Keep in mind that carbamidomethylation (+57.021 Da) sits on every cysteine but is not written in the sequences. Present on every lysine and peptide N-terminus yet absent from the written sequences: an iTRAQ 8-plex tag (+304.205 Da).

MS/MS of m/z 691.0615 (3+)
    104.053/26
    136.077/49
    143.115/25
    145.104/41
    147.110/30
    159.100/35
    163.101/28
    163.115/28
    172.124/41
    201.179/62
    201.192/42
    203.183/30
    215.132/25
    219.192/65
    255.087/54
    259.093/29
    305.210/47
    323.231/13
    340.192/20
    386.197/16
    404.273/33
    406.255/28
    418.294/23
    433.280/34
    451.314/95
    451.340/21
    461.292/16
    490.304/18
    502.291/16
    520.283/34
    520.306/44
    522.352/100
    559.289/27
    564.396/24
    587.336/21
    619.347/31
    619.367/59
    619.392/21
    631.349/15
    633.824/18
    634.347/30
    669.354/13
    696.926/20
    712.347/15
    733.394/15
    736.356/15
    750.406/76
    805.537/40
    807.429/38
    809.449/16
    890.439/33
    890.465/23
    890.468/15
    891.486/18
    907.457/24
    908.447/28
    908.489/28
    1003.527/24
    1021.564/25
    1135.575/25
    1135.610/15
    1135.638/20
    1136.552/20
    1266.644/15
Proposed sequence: TNVMGTLNMLGLAK
Posterior probability: 99%
Calculated mass: 2070.1791 Da; Matched intensity: 35%; Cleavages seen: 11 of 13; Order not shown by the fragments: L10-L12
Explained peaks: 104.053 is M immonium, 305.210 is whole tag, 406.255 is b1+, 451.314 is y1+, 502.291 is b2-H2O+, 520.306 is b2+, 522.352 is y2+, 619.367 is b3+, 733.394 is b4-NH3+, 750.406 is b4+, 805.537 is y5+, 807.429 is b5+, 890.468 is b6-H2O+, 908.489 is b6+, 1021.564 is b7+, 1135.610 is b8+, 1266.644 is b9+

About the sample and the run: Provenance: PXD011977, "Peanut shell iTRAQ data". Species: Arachis hypogaea. Recorded for this sample: run type: fraction series; material: shell; extract: high-pH reversed-phase peptide fraction; itraq channels: mixed treatment conditions. Cleaved with trypsin. Acquisition instrument: TripleTOF 5600.